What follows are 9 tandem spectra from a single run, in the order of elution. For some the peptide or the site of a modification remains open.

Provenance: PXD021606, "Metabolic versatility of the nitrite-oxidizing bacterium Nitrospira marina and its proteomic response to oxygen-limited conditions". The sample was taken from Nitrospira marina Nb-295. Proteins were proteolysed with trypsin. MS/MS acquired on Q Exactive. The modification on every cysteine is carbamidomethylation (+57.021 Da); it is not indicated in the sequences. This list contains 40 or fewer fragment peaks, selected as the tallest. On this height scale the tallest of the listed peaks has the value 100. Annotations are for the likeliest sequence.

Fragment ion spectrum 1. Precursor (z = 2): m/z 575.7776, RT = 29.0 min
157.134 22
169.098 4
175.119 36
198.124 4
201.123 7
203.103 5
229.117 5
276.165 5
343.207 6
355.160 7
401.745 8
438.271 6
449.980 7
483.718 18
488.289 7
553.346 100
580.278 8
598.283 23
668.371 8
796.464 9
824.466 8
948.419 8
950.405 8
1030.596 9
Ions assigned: none made
Match: none found

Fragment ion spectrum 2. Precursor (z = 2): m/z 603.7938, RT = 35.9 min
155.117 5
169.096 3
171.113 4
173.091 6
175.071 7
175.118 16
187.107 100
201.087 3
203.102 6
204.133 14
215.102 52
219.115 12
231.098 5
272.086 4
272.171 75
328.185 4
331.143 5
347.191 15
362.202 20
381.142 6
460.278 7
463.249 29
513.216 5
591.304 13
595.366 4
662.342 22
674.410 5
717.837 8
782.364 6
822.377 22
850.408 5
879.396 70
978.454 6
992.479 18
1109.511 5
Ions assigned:
y2 +GK: 204.133
y4 +GT: 362.202
y5 +T: 463.249
y6 +Q: 591.304
y7 +A: 662.342
y8 +C: 822.377
y9 +G: 879.396
y10 +L: 992.479
b2 +DV: 215.102
b3 +L: 328.185
a2: 187.107
internal LG: 171.113
internal LGC: 331.143
Match: DVLGCAQTGTGK (0.90); or DVIGCAQTGTGK (0.10)
Mass alone cannot separate the I and L versions.

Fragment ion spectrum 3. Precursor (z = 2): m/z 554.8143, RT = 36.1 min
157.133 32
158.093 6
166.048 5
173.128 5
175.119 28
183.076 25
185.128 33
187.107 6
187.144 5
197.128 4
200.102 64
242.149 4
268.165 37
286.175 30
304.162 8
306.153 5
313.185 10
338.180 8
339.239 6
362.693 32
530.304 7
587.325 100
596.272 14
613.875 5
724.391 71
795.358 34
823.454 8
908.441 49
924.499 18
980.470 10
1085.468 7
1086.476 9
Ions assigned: none made
Match: no confident match

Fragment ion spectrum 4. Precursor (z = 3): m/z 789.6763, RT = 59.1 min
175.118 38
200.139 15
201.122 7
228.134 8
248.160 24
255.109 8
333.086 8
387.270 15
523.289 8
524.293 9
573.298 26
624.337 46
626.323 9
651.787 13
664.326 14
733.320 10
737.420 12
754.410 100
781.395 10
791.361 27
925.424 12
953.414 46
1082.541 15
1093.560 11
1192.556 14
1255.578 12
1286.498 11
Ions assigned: none made
Match: no reliable match

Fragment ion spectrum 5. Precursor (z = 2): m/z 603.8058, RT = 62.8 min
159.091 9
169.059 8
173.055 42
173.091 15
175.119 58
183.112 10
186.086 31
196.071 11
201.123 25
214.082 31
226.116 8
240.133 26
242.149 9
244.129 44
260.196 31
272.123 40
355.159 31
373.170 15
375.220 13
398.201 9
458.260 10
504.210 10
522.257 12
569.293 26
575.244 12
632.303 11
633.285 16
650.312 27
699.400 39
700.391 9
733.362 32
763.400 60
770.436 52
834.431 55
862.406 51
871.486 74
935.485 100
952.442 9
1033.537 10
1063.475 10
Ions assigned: none made
Match: no reliable match

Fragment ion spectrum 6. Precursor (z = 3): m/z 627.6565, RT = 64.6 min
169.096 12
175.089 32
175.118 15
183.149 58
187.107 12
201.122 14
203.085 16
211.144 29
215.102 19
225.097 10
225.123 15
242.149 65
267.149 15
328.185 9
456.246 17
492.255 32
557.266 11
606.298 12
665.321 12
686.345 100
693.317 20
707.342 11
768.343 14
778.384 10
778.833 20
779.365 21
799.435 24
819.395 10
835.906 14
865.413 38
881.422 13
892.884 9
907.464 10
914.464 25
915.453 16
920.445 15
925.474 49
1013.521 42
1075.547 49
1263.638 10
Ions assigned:
y1 +R: 175.118
y4 +PYG: 492.255
y5 +N: 606.298
y6 +T: 707.342
y7 +A: 778.384
y8 +S: 865.413
y10 +PL: 1075.547
y14²⁺: 779.365
y15²⁺ +L: 835.906
b2 +LP: 211.144
b13-H2O²⁺: 686.345
a2: 183.149
internal LS: 201.122
internal PLTEDH: 693.317
Match: LPLTEDHPLSATNPYGR (0.99)
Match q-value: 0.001 | Protein: UDP-glucose 4-epimerase (galE, A0ABN7M4R6)

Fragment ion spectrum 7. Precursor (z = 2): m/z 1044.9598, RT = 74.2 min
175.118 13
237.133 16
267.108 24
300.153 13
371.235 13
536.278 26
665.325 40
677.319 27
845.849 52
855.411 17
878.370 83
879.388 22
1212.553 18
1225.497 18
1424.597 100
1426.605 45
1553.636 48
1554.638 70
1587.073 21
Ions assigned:
y1 +R: 175.118
y6: 878.370
y9 +TMD: 1225.497
y12 +GAA: 1424.597
y13 +E: 1553.636
y14²⁺ +H: 845.849
b3 +LGE: 300.153
b5 +VH: 536.278
b6 +E: 665.325
internal VH: 237.133
internal HE: 267.108
y13 iso1: 1554.638
Match: LGEVHEGAATMDWMEQER (0.90)
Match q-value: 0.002

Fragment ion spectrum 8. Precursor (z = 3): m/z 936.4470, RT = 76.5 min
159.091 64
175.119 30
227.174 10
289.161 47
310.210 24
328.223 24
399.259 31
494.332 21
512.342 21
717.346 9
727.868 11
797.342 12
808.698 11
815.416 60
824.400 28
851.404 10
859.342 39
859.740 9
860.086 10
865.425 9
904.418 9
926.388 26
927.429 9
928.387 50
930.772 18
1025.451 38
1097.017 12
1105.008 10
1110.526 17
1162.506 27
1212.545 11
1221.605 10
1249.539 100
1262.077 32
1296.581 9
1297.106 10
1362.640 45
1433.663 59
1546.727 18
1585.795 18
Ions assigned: none made
Match: not identified

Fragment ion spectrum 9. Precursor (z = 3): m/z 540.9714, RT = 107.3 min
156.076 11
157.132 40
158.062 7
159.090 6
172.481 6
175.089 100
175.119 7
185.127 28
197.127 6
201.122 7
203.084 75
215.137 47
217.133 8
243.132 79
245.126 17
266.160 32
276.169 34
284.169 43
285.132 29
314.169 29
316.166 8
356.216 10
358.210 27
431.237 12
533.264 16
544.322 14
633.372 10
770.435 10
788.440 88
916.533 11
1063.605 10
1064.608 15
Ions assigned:
y2 +HK: 284.169
y3 +F: 431.237
y4 +I: 544.322
y6 +PF: 788.440
y7 +K: 916.533
y8 +F: 1063.605
b2 +MA: 203.084
b3 +L: 316.166
y2-H2O: 266.160
a2: 175.089
internal AL-CO: 157.132
internal AL: 185.127
internal LE-CO: 215.137
internal PF-CO: 217.133
internal LE: 243.132
internal PF: 245.126
internal FK: 276.169
internal FH: 285.132
internal ALE: 314.169
internal LEL: 356.216
internal PFI: 358.210
Match: MALELFKPFIFHK (0.99)
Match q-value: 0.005